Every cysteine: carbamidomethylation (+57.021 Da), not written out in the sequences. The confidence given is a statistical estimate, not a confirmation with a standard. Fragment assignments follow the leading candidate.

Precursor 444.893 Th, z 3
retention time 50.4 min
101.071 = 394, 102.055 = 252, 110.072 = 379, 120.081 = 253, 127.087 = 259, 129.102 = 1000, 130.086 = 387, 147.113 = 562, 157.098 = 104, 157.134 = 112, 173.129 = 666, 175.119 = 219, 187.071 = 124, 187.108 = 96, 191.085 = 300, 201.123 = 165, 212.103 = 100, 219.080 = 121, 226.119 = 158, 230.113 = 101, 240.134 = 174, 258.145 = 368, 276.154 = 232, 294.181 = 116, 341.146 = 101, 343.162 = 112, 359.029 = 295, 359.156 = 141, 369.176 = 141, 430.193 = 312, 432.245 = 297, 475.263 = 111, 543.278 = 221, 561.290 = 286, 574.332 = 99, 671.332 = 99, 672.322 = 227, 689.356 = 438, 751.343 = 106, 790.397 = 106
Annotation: [(147.113, "y1"), (276.154, "y2"), (432.245, "y4"), (561.290, "y5"), (790.397, "y7"), (359.156, "b3"), (430.193, "b4"), (543.278, "b5"), (129.102, "y1-H2O"), (130.086, "y1-NH3"), (258.145, "y2-H2O"), (671.332, "y6-H2O"), (672.322, "y6-NH3"), (226.119, "b2-H2O"), (341.146, "b3-H2O"), (157.098, "GV internal"), (187.071, "DA internal"), (212.103, "TQ-H2O internal"), (230.113, "TQ internal"), (101.071, "immonium Q"), (102.055, "immonium E")]
Plausible peptides:
* DKDALTQEGVEK	0.99
Calculated monoisotopic mass: 1331.6569 Da | Share of listed intensity explained: 57% | Cleavages seen: 7 of 11 | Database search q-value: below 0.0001 | From protein: Septum site-determining protein MinD (minD, A0ABR4RAY7) | Location: 110-121 | Species: Bordetella bronchiseptica | Measured neutral mass: 1331.657 Da

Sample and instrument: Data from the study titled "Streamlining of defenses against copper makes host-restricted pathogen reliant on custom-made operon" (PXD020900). Derived from Bordetella bronchiseptica. Sample conditions: material: cells; medium: Stainer-Scholte medium. The proteins underwent trypsin digestion. MS used: Q Exactive.